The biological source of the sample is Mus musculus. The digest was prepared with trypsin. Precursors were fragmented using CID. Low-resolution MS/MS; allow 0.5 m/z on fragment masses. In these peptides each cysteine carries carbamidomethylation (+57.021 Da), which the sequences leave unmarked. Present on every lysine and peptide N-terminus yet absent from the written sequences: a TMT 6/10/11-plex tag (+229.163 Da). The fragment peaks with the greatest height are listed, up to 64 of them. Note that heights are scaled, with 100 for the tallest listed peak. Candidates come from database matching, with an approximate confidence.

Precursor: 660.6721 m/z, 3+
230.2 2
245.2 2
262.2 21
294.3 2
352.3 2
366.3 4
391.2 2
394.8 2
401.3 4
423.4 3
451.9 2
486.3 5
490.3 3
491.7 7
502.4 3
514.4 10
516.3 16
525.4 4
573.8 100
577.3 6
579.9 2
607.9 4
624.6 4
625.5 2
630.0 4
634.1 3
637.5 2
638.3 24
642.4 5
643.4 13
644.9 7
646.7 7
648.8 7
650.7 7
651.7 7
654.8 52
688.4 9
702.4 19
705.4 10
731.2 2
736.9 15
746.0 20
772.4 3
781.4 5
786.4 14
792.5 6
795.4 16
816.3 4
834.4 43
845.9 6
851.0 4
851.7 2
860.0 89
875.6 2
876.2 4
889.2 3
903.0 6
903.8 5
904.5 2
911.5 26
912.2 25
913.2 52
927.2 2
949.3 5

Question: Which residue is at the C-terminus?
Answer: Arginine, i.e. R.

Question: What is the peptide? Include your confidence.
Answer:
* KGSGGGEDEQSVESR, very high, 99%

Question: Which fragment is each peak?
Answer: 262.2 -> y2+, 391.2 -> y3+, 490.3 -> y4+, 516.3 -> b7++, 573.8 -> b8++, 577.3 -> y5+, 638.3 -> b9++, 654.8 -> precursor-H2O+++, 688.4 -> y6-NH3+ or y14-H2O++, 702.4 -> b10++, 705.4 -> y6+, 736.9 -> b11-H2O++, 746.0 -> b11++, 786.4 -> b12-H2O++, 795.4 -> b12++, 834.4 -> y7+, 860.0 -> b13++